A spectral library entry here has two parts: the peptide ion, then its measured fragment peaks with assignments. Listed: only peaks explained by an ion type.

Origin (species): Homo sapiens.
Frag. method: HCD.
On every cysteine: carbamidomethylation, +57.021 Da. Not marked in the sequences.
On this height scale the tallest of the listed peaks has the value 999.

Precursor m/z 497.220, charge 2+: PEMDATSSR
158.093 35 y1-17
175.120 140 y1
199.109 645 a2
227.104 676 b2
245.127 33 y2-17
358.144 35 b3
450.233 184 y4
473.173 45 b4
521.271 493 y5
636.294 498 y6
749.324 44 y7-18
767.337 999 y7
878.366 150 y8-18
896.382 750 y8
Assignment confidence: almost certain

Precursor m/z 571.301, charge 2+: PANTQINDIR
141.102 171 a2
169.097 159 b2
175.119 202 y1
200.139 51 IN-28 internal
201.123 149 DI-28 internal
228.134 74 IN internal
229.119 24 DI internal
242.150 95 QI internal
255.146 23 a3
283.141 100 b3
288.203 999 y2
384.186 48 b4
403.229 23 y3
495.221 29 b5-17
512.248 119 b5
517.271 118 y4
562.793 47 parent-17^2
608.305 24 b6-17
625.325 62 b6
630.359 141 y5
741.396 24 y6-17
758.412 106 y6
836.395 22 b8-18
854.402 174 b8
859.465 77 y7
956.483 25 y8-17
973.506 225 y8
1044.544 68 y9
Assignment confidence: almost certain

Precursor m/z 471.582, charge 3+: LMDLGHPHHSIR
110.072 199 imm H
167.093 105 GH-28 internal
175.120 146 y1
195.089 213 GH internal
201.124 25 SI internal
217.138 240 a2
235.120 89 HP internal
245.132 18 b2
256.651 17 y4^2
308.172 27 LGH internal
325.182 83 y5^2
360.162 56 b3
364.700 17 y6-18^2
373.709 124 y6^2
375.237 72 y3
423.204 104 DLGH internal
433.234 19 y7-18^2
442.235 27 y7^2
512.296 180 y4
527.292 210 y9^2
584.805 354 y10^2
641.325 21 y11-18^2
649.358 70 y5
650.324 233 y11^2
729.374 27 y6-17
746.408 999 y6
Assignment confidence: almost certain

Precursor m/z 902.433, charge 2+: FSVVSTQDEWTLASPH
101.071 33 imm Q
110.071 114 imm H
120.081 216 imm F
156.077 382 y1
159.092 33 imm W
187.108 126 SV internal
207.113 91 a2
217.098 187 b2-18
235.108 257 b2
253.130 503 y2
268.166 34 SVV-18 internal
286.175 125 SVV internal
316.166 999 b3-18
322.148 32 y3-18
334.176 370 b3
340.161 341 y3
405.249 151 a4
411.198 183 y4
433.246 102 b4
520.279 35 b5
524.284 157 y5
625.333 159 y6
811.405 124 y7
940.438 90 y8
1055.470 126 y9
1166.512 37 y10-17
1179.528 37 b10
1183.525 91 y10
1284.576 132 y11
1371.623 327 y12
1470.666 93 y13
Assignment confidence: almost certain

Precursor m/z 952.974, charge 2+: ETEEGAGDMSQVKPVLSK
129.103 104 y1-18
147.114 72 y1
197.130 68 PV internal
213.088 150 b2-18
216.135 47 y2-18
231.098 117 b2
234.146 348 y2
241.083 92 EE-18 internal
259.094 108 EE internal
298.105 86 EEG-18 internal
310.214 85 PVL internal
316.115 97 EEG internal
342.131 189 b3-18
347.231 298 y3
360.142 76 b3
397.247 47 PVLS internal
438.309 45 KPVL internal
471.173 66 b4-18
525.342 111 y5-18
528.196 133 b5-18
543.353 999 y5
558.828 46 y10^2
599.234 160 b6-18
617.246 82 b6
644.854 88 y12^2
656.252 57 b7-18
671.449 398 y6
680.372 61 y13^2
708.882 233 y14^2
764.396 54 y15-18^2
770.520 154 y7
771.285 93 b8-18
773.403 145 y15^2
789.289 108 b8
828.918 79 y16-18^2
837.929 140 y16^2
898.569 71 y8
902.324 56 b9-18
920.335 54 b9
943.967 527 parent-18^2
985.610 244 y9
1116.652 233 y10
1216.481 121 b12-18
1231.683 112 y11
1234.496 114 b12
1270.686 46 y12-18
1288.699 443 y12
1359.740 97 y13
1416.762 257 y14
1545.809 60 y15
1671.808 52 b16
Assignment confidence: almost certain

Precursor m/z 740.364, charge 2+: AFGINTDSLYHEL
110.072 119 imm H
120.082 615 imm F
143.119 327 GI-28 internal
171.114 68 GI internal
191.119 733 a2
216.099 69 NT internal
219.114 533 b2
228.136 57 IN internal
243.135 148 y2-18
267.110 134 HE internal
276.136 999 b3
285.157 246 GIN internal
301.131 142 YH internal
361.225 305 a4
389.219 69 b4
398.204 507 y3
430.173 103 YHE internal
501.245 62 SLYH internal
537.249 78 y9-18^2
561.270 263 y4
674.356 58 y5
761.384 205 y6
876.413 171 y7
977.460 251 y8
1073.487 134 y9-18
1074.479 137 y9-17
1091.507 597 y9
1204.591 71 y10
1244.585 62 y11-17
1261.612 327 y11
Assignment confidence: almost certain